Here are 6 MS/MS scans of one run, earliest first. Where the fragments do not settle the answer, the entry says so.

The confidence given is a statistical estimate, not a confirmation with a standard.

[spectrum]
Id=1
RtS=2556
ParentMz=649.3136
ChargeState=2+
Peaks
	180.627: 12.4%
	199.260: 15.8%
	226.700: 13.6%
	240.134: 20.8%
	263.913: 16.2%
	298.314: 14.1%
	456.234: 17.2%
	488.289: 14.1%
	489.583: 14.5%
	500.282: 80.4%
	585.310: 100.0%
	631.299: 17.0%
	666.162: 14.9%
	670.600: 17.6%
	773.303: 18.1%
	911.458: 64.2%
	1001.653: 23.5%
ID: (pyro)-QKM(ox)PAQDPVER (prob. 90%)
Fragment annotation: b2 at 240.134, y8 2+ at 456.234, y4 at 500.282, y8 at 911.458

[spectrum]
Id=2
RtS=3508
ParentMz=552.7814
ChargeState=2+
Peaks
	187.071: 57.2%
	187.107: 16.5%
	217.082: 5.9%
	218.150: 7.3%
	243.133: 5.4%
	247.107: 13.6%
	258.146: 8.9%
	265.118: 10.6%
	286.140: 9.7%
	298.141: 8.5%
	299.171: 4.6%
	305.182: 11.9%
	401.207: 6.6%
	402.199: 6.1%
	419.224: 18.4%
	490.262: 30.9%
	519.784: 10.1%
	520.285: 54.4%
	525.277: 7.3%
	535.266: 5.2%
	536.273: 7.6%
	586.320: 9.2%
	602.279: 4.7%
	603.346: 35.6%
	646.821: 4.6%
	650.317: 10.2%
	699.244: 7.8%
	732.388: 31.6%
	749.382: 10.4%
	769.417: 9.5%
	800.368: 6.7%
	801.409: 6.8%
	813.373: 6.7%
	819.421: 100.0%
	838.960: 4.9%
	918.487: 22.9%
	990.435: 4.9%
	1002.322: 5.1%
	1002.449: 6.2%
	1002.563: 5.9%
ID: GEVSEIANSAK (prob. 99%)
Fragment annotation: b2 at 187.071, internal-VS at 187.107, internal-SE at 217.082, y2 at 218.150, internal-EI at 243.133, a3 at 258.146, b3 at 286.140, internal-IAN at 299.171, y3 at 305.182, y4-NH3 at 402.199, y4 at 419.224, y5 at 490.262, y6-NH3 at 586.320, y6 at 603.346, y7 at 732.388, y8-H2O at 801.409, y8 at 819.421, y9 at 918.487

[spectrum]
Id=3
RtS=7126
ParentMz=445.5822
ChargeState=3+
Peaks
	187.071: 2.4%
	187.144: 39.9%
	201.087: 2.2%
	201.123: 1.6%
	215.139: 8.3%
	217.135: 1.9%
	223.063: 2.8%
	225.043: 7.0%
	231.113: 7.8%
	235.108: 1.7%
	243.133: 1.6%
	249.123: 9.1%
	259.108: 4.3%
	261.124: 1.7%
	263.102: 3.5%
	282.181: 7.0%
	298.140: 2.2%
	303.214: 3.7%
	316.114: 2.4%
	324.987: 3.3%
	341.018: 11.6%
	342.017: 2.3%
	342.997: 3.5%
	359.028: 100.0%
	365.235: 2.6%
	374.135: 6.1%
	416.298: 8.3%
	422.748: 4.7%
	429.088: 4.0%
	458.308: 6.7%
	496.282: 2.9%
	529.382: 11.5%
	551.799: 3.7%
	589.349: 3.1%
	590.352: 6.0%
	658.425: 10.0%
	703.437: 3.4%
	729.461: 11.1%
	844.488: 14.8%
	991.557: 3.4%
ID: TLEFDAEILKR (prob. 99%)
Fragment annotation: a2 at 187.144, b2 at 215.139, y2 at 303.214, internal-DAE at 316.114, y6 2+ at 365.235, y3 at 416.298, y7 2+ at 422.748, y8 2+ at 496.282, y4 at 529.382, y9-H2O 2+ at 551.799, y5 at 658.425, y6 at 729.461, y7 at 844.488, y8 at 991.557

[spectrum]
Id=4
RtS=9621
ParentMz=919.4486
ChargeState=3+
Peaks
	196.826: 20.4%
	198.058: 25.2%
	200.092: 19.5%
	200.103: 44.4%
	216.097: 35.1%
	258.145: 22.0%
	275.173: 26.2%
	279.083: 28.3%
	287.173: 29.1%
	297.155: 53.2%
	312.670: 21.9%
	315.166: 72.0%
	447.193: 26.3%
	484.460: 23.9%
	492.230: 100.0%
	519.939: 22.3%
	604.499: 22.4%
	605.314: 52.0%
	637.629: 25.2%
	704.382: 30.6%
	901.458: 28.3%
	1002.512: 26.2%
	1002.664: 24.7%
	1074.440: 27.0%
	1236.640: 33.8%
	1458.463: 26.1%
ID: MM(ox)SEVIDAEVMPGIQGGPLM(ox)HIIAGK (prob. 20%); else MM(ox)SEVIDAEVM(ox)PGIQGGPLMHIIAGK (prob. 15%); else M(ox)MSEVIDAEVM(ox)PGIQGGPLMHIIAGK (prob. 10%); else M(ox)MSEVIDAEVMPGIQGGPLM(ox)HIIAGK (prob. 10%); else something else (prob. 45%)
Localization is not certain.
Fragment annotation under the best match: y3-NH3 at 258.145, y3 at 275.173, b2 at 279.083, y14 2+ at 704.382

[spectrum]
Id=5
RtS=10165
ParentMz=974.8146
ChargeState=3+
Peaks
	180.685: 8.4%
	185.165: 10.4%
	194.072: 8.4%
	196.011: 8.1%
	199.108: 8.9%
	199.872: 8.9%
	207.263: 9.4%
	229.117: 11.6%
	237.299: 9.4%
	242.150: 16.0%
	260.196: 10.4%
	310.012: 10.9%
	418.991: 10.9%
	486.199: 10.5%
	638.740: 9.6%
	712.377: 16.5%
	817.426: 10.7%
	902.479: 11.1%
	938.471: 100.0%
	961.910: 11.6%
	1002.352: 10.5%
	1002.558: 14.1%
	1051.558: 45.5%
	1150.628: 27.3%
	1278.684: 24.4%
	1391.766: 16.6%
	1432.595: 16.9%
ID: NPDSESGQVM(ox)VNTGVLQVIPEGYGFLR (prob. 90%)
Fragment annotation: internal-LQ at 242.150, y6 at 712.377, y8 at 938.471, y9 at 1051.558, y10 at 1150.628, y11 at 1278.684, y12 at 1391.766, b14 at 1432.595

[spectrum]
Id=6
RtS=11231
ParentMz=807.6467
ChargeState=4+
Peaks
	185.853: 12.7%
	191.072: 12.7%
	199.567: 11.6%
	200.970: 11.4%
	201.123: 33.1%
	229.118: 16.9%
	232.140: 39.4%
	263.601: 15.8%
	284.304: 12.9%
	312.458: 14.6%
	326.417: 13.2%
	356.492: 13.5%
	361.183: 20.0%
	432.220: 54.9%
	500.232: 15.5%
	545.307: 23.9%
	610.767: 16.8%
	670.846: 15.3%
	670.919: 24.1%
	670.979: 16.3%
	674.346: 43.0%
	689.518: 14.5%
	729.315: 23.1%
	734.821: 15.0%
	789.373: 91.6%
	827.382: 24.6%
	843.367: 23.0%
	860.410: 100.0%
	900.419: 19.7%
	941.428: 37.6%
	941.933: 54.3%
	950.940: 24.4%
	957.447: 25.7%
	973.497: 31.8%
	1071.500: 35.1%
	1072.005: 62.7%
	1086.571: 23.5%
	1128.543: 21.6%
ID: VEPAVYHM(ox)NEGHSAFLTLELLADELAEGR (prob. 90%)
Fragment annotation: a2 at 201.123, b2 at 229.118, y2 at 232.140, y3 at 361.183, y4 at 432.220, y5 at 545.307, y6 at 674.346, y7 at 789.373, b15 2+ at 843.367, y8 at 860.410, b17-H2O 2+ at 941.428, b17-NH3 2+ at 941.933, y9 at 973.497, b19 2+ at 1071.500, b19 2+ M+1 at 1072.005, y10 at 1086.571

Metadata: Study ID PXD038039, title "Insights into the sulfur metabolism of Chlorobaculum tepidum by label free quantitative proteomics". The sample was taken from Chlorobaculum tepidum TLS. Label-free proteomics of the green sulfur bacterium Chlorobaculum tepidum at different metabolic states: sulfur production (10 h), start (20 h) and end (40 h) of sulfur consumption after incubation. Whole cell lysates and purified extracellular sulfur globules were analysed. The sample: material: whole cell lysate; time: 40 hours post incubation. Digestion of the proteins employed trypsin. Spectra were acquired by HCD fragmentation.